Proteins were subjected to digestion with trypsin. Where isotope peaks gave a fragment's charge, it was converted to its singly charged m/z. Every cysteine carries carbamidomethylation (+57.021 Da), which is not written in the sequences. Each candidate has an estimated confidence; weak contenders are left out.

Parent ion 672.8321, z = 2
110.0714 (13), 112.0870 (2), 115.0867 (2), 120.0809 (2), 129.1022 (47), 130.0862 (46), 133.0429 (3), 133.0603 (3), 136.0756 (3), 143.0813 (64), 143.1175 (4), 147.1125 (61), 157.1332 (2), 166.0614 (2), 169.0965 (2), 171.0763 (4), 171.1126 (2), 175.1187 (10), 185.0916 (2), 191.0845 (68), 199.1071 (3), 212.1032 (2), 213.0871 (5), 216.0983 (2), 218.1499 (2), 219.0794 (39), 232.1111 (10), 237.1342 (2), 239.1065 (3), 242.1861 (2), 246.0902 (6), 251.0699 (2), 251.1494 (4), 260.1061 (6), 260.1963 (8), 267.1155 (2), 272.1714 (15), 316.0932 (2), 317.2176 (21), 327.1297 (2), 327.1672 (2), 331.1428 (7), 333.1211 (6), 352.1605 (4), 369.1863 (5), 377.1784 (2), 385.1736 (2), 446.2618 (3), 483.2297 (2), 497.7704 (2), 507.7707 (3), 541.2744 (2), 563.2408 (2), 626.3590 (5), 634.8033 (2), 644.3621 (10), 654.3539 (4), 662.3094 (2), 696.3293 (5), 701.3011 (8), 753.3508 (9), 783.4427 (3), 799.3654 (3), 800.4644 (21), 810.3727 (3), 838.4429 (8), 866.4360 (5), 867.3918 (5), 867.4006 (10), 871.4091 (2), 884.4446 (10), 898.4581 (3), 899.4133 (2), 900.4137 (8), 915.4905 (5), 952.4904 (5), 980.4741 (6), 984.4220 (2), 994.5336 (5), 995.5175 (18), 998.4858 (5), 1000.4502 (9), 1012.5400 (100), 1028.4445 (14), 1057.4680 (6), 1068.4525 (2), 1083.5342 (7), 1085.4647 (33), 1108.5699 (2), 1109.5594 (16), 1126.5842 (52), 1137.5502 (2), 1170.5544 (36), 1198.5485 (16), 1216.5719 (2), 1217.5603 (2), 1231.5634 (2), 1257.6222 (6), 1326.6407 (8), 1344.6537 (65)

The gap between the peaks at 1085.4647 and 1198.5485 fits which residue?
The gap is 113.0838, which matches leucine or isoleucine (L/I), residue mass 113.0841.

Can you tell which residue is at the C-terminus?
K, lysine.

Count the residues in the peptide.
12 residues long.

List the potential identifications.
SMNPDRPTEGLK [99%]

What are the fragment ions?
147.1125 -> y1 +K, 260.1963 -> y2 +L, 317.2176 -> y3 +G, 446.2618 -> y4 +E, 644.3621 -> y6 +PT, 800.4644 -> y7 +R, 915.4905 -> y8 +D, 1012.5400 -> y9 +P, 1126.5842 -> y10 +N, 1257.6222 -> y11 +M, 219.0794 -> b2 +SM, 333.1211 -> b3 +N, 701.3011 -> b6 +PDR, 1028.4445 -> b9 +PTE, 1085.4647 -> b10 +G, 1198.5485 -> b11 +L, 129.1022 -> y1-H2O, 130.0862 -> y1-NH3, 242.1861 -> y2-H2O, 898.4581 -> y8-NH3, 994.5336 -> y9-H2O, 995.5175 -> y9-NH3, 497.7704 -> y9-H2O^2+, 1108.5699 -> y10-H2O, 1109.5594 -> y10-NH3, 316.0932 -> b3-NH3, 191.0845 -> a2, 1000.4502 -> a9, 1057.4680 -> a10, 1170.5544 -> a11, 1344.6537 -> parent, 143.1175 -> internal-GL-CO, 171.1126 -> internal-GL, 185.0916 -> internal-PD-CO, 199.1071 -> internal-PT, 212.1032 -> internal-NP, 213.0871 -> internal-PD, 246.0902 -> internal-MN, 327.1297 -> internal-NPD, 369.1863 -> internal-PDR, 385.1736 -> internal-PTEG, 483.2297 -> internal-NPDR, 696.3293 -> internal-PDRPTE, 112.0870 -> immonium R-NH3

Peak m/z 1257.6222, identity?
m/z 1257.6222, ion y11, the last 11 residues (MNPDRPTEGLK), charge 1+.

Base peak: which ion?
Ion y9 is the peak at m/z 1012.5400: the last 9 residues (PDRPTEGLK), charge 1+.

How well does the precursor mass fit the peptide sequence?
The error is -0.5 ppm, given a calculated m/z of 672.8325.

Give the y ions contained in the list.
y1, y2, y3, y4, y6, y7, y8, y9, y10 and y11.